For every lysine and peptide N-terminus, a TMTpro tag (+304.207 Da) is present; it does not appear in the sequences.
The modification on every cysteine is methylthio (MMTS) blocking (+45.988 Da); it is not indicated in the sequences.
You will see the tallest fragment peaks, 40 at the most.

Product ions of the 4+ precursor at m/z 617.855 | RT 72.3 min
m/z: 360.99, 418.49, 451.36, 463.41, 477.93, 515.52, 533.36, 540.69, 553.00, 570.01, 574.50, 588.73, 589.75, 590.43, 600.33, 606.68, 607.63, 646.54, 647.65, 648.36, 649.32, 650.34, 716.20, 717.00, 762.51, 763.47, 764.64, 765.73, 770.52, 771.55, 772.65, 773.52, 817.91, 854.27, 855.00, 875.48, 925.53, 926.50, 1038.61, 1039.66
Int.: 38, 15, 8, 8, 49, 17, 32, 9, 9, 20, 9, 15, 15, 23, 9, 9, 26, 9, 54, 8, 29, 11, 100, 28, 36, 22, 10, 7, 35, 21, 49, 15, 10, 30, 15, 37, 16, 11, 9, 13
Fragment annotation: 360.99 is y3 2+ +IKR, 418.49 is y4 2+ +D, 647.65 is y8 2+, 716.20 is y9 2+ +H, 477.93 is y9 3+, 772.65 is y10 2+ +L, 515.52 is y10 3+, 854.27 is y11 2+ +Y, 570.01 is y11 3+, 649.32 is b4, 762.51 is b5 +L, 925.53 is b6 +Y, 1038.61 is b7 +L, 588.73 is b8 2+ +H, 817.91 is b12 2+, 607.63 is y2 or y12 3+, 650.34 is b4 13C, 763.47 is b5 13C, 926.50 is b6 13C
Top hit: SGSLLYLHDTLEDIKR (confident)
Mods: only the fixed ones
Theoretical neutral mass: 2467.3932 Da
Bonds covered: 7 of 15
From protein: Deubiquitinating protein VCPIP1 (VCPIP1, Q96JH7)
Measured neutral mass: 2467.391 Da
Order not shown by the fragments: S1-L4, D9-E12, I14-R16

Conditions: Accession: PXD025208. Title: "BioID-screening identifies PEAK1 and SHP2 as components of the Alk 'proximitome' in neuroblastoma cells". Sample source (organism): Homo sapiens. Sample details: strain: neuroblastoma cell line expressing inducible ALK-BirA*; material: cells; extract: streptavidin pull-down of biotinylated proteins. Proteins were proteolysed with trypsin. Tandem mass spectra were obtained on Orbitrap Fusion Lumos by means of CID fragmentation. MS2 resolution: low (0.5 m/z tolerance).